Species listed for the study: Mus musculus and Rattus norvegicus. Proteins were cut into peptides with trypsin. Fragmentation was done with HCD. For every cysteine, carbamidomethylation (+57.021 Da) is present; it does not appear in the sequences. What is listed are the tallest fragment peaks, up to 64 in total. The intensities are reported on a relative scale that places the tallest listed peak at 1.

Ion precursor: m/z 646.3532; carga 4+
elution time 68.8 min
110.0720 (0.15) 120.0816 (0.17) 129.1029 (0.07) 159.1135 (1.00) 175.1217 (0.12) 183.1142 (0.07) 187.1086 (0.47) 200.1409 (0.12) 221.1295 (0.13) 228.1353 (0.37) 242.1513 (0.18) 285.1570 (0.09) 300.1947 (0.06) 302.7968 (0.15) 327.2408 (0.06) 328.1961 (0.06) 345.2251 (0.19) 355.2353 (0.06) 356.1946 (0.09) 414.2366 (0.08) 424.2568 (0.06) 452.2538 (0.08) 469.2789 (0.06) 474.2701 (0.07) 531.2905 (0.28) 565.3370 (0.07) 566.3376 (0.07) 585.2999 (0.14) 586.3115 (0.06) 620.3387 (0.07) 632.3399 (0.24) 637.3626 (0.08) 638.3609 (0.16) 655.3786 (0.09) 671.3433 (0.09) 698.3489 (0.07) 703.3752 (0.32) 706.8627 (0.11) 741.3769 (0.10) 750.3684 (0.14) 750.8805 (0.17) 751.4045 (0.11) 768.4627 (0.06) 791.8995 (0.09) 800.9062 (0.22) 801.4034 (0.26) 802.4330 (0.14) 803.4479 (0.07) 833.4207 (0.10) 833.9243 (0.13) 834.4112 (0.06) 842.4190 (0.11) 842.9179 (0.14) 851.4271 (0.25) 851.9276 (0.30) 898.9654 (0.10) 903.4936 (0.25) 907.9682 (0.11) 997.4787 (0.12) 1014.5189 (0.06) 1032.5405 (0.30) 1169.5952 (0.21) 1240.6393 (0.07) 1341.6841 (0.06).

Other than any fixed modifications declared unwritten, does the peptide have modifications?
No, none.

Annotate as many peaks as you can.
- 175.1217: y1 +R
- 345.2251: y3 +GL
- 474.2701: y4 +E
- 531.2905: y5 +G
- 632.3399: y6 +T
- 703.3752: y7 +A
- 903.4936: y9 +TV
- 452.2538: y9++
- 1032.5405: y10 +E
- 1169.5952: y11 +H
- 585.2999: y11++
- 1240.6393: y12 +A
- 1341.6841: y13 +T
- 671.3433: y13++
- 706.8627: y14++ +A
- 750.3684: y15++ +S
- 800.9062: y16++ +T
- 851.4271: y17++ +T
- 907.9682: y18++ +L
- 187.1086: b2 +SV
- 300.1947: b3 +L
- 414.2366: b4 +N
- 655.3786: b7 +LGA
- 768.4627: b8 +L
- 328.1961: y3-NH3
- 1014.5189: y10-H2O
- 698.3489: y14-NH3++
- 741.3769: y15-H2O++
- 791.8995: y16-H2O++
- 842.4190: y17-H2O++
- 842.9179: y17-NH3++
- 898.9654: y18-H2O++
- 566.3376: b6-H2O
- 637.3626: b7-H2O
- 638.3609: b7-NH3
- 159.1135: a2
- 200.1409: internal LN-CO
- 228.1353: internal LN
- 242.1513: internal LGA
- 285.1570: internal NLG
- 355.2353: internal LGAL
- 356.1946: internal NLGA
- 110.0720: imm. H
- 801.4034: y16++ isotope
- 851.9276: y17++ isotope

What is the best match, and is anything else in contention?
SVLNLGALLTTSATAHETVATGEGLR (prob. 99%)

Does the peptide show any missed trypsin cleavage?
No missed cleavages.

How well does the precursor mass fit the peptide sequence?
With a calculated m/z of 646.3501, the error comes to +4.9 ppm.